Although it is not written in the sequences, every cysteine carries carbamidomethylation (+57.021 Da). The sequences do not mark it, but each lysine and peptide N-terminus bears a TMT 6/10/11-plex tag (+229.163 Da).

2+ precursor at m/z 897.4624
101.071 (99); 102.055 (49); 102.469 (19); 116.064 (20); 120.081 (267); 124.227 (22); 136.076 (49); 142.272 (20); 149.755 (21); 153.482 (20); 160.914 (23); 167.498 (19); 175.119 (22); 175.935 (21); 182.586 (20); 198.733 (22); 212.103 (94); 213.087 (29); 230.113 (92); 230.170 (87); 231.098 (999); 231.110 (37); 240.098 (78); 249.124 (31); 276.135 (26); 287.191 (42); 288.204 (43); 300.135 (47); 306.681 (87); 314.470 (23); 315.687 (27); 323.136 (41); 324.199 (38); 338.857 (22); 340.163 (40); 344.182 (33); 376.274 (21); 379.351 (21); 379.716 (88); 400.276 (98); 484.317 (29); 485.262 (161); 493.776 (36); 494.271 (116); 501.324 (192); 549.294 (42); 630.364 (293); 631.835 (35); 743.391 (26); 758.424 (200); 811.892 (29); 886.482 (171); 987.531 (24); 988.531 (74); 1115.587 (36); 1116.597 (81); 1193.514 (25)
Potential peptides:
1. GLTEQQTQFTSLPD, 0.99
Molecular formula: C75[13C]4H125N18[15N]O28 | Calculated monoisotopic mass: 1792.9046 Da | Intensity explained: 65% | Cleavages seen: 10 of 13 | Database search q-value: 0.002 | Precursor neutral mass: 1792.910 Da | Termini: one end was not made by the enzyme
Annotation: Q immonium at 101.07, E immonium at 102.06, F immonium at 120.08, int. QT-H2O at 212.10, y2-H2O at 213.09, int. QT at 230.11, tag ion at 230.17, y2 at 231.10, int. FT at 249.12, int. QF at 276.14, b1 at 287.19, y3 at 344.18, b2 at 400.28, b3 at 501.32, b4 at 630.36, b5 at 758.42, b6 at 886.48, b7 at 987.53, b8 at 1115.59

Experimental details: Organism: Mus musculus. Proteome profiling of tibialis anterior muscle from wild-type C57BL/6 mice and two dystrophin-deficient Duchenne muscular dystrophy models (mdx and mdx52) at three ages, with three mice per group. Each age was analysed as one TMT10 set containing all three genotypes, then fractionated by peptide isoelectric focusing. Protease: trypsin. For these measurements the instrument was Q Exactive and fragmentation was done by HCD.